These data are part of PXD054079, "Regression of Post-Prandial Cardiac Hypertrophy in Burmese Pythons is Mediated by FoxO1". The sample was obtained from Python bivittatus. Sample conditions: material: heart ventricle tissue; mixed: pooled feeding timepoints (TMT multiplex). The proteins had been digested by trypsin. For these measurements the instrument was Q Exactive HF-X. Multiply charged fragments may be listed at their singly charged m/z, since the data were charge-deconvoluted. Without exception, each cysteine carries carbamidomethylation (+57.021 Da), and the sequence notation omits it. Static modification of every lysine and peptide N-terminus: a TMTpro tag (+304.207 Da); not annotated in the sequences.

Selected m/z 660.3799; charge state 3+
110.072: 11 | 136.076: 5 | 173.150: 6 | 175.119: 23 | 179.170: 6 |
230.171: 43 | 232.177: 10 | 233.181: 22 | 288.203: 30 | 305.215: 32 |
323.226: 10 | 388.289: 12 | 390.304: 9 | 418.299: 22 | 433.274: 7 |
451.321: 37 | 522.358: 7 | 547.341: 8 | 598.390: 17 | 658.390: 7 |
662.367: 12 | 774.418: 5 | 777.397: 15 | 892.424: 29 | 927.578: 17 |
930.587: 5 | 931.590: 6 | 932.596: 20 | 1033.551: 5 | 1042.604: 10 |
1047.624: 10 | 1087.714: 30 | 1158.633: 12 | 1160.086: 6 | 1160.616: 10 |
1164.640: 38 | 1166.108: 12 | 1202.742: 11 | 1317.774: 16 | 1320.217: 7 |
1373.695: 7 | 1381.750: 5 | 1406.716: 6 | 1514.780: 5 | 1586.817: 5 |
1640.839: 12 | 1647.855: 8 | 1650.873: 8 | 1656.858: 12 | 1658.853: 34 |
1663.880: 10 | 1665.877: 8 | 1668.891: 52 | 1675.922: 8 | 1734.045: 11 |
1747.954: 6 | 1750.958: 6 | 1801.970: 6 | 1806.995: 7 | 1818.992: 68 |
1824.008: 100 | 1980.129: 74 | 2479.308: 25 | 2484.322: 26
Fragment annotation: 451.321 y(1), 598.390 y(2), 1087.714 y(4), 1202.742 y(5), 1317.774 y(6), 418.299 b(1), 547.341 b(2), 662.367 b(3), 777.397 b(4), 892.424 b(5), 1381.750 b(7), 390.304 a(1), 305.215 whole tag
Candidate: LEDDDGKFK, 99%
PTMs: only the fixed ones
Calculated monoisotopic mass: 1978.1193 Da
Precursor error: -0.7 ppm
Explained intensity: 22%
Cleavages seen: 7 of 8
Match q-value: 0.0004
Protein: Protein AHNAK2 isoform X1 (AHNAK2, A0A9F5IB33)
Location: 461-469
Organism: Python bivittatus
Neutral mass: 1978.118 Da